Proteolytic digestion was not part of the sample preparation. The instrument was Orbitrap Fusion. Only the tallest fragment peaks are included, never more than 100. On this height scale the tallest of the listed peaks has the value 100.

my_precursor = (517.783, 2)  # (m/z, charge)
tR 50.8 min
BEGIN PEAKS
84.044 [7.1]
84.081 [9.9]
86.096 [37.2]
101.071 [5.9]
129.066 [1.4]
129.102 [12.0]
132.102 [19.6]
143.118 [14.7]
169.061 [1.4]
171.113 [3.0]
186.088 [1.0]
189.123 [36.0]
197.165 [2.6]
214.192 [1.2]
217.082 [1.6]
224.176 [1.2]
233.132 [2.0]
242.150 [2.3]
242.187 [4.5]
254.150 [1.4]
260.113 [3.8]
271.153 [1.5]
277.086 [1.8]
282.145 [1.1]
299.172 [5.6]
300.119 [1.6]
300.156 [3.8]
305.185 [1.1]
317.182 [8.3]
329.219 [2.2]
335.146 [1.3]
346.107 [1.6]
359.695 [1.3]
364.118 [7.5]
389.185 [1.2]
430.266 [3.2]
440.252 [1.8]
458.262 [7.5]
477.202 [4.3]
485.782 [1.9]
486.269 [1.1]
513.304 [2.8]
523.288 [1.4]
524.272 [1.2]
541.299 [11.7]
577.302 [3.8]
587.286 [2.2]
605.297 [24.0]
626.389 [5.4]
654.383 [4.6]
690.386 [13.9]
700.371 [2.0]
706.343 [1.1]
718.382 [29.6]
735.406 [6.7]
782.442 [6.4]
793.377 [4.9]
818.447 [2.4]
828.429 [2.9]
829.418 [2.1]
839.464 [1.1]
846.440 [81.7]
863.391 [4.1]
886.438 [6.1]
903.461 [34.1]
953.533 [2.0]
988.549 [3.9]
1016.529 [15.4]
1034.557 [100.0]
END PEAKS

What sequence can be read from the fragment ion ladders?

From precursor m/z 517.783 and charge 2+, the neutral mass comes to 1033.551 Da.

Take water plus a proton (19.018) as the start and read the y series from the C-terminus:
y1 132.102: +113.084 = L/I
y2 189.123: +57.021 = G
y3 317.182: +128.059 = Q
y4 430.266: +113.084 = L/I
y5 577.302: +147.036 = M(+15.99)
y6 706.343: +129.041 = E
y7 793.377: +87.034 = S
Step from the final y ion to the whole peptide (MH+): 241.18 = maybe K + L/I; order not shown

b ladder as read from the N-terminus, with a proton (1.007) as the base:
b2 242.187: +241.180 = maybe K + L/I; order not shown
b3 329.219: +87.032 = S
b4 458.262: +129.043 = E
b5 605.297: +147.035 = M(+15.99)
b6 718.382: +113.085 = L/I
b7 846.440: +128.058 = Q
b8 903.461: +57.021 = G
Step from the final b ion to the whole peptide (MH+ - H2O): 113.09 = L/I

Reading, N- to C-terminus: [241.180 Da]SEM[+15.9949]LQGL (unresolved stretches are given as masses). L = Leu or Ile.

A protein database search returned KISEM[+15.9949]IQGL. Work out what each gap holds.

241.180 = KI (calculated 241.179)
The whole peptide comes to 1033.548 Da, against 1033.551 measured.

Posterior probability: 0.99
Fragment matches: 1034.557: prec; 846.440: b7; 86.096: imm L/I; 189.123: y2; 903.461: b8; 718.382: b6; 605.297: b5; 132.102: y1; 690.386: a6; 541.299: b5-CH4SO; 84.081: imm K-NH3; 317.182: y3; 364.118: SEM[+15.9949] internal; 458.262: b4; 84.044: imm E-H2O; 782.442: b7-CH4SO; 886.438: b8-NH3; 101.071: imm Q; 299.172: y3-H2O; 793.377: y7; 654.383: b6-CH4SO; 242.187: b2; 477.202: ISEM[+15.9949] internal; 300.156: y3-NH3; 577.302: y5; 430.266: y4; 171.113: y2-H2O; 828.429: b7-H2O; 513.304: y5-CH4SO; 818.447: a7; 242.150: IQ internal; 329.219: b3; 587.286: b5-H2O; 829.418: b7-NH3; 700.371: b6-H2O; 485.782: prec-CH4SO++; 277.086: EM[+15.9949] internal; 440.252: b4-H2O; 346.107: SEM[+15.9949]-H2O internal; 217.082: SE internal; 359.695: b6++; 389.185: M[+15.9949]IQ internal; 224.176: b2-H2O; 214.192: a2; 706.343: y6; 839.464: b8-CH4SO; 186.088: QG internal